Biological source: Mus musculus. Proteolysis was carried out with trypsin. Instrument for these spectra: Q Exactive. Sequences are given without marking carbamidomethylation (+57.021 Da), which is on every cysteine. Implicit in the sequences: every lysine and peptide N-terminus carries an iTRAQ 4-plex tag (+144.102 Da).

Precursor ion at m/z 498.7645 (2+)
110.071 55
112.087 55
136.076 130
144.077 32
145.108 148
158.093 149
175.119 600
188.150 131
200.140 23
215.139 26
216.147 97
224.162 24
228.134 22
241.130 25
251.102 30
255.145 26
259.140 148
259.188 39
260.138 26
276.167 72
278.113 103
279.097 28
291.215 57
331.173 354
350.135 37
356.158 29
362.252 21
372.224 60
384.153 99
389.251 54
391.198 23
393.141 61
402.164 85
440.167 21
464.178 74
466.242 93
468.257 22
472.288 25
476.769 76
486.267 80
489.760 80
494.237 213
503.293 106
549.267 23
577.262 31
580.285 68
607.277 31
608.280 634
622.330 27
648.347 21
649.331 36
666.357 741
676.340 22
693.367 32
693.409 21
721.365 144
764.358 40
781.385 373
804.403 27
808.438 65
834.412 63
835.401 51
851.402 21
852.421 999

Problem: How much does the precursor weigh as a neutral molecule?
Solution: 995.514 Da [(m/z − 1.00728) × 2].

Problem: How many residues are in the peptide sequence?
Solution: Residues: 7.

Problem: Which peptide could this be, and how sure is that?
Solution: ADYNLTR
Confidence in the match: 0.99

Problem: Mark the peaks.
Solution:
* 112.087 = immonium R-17
* 136.076 = immonium Y
* 145.108 = whole tag
* 158.093 = y1-17
* 175.119 = y1
* 188.150 = a1
* 200.140 = internal NL-28
* 215.139 = internal LT
* 216.147 = b1
* 228.134 = internal NL
* 251.102 = internal DY-28
* 259.140 = y2-17
* 276.167 = y2
* 278.113 = internal YN
* 279.097 = internal DY
* 331.173 = b2
* 372.224 = y3-17
* 389.251 = y3
* 391.198 = y6^2+
* 393.141 = internal DYN
* 466.242 = a3
* 486.267 = y4-17
* 489.760 = precursor-18^2+
* 494.237 = b3
* 503.293 = y4
* 580.285 = a4
* 608.280 = b4
* 648.347 = y5-18
* 649.331 = y5-17
* 666.357 = y5
* 693.367 = a5
* 721.365 = b5
* 764.358 = y6-17
* 781.385 = y6
* 804.403 = b6-18

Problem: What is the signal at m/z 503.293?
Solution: m/z 503.293 is due to y4, that is, the last 4 residues (NLTR), charge 1+.

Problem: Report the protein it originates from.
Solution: Valine--tRNA ligase (Vars1, Q9Z1Q9), residues 1122 to 1128.

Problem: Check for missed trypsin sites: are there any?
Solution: No, none.

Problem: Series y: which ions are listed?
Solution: y1, y2, y3, y4, y5 and y6.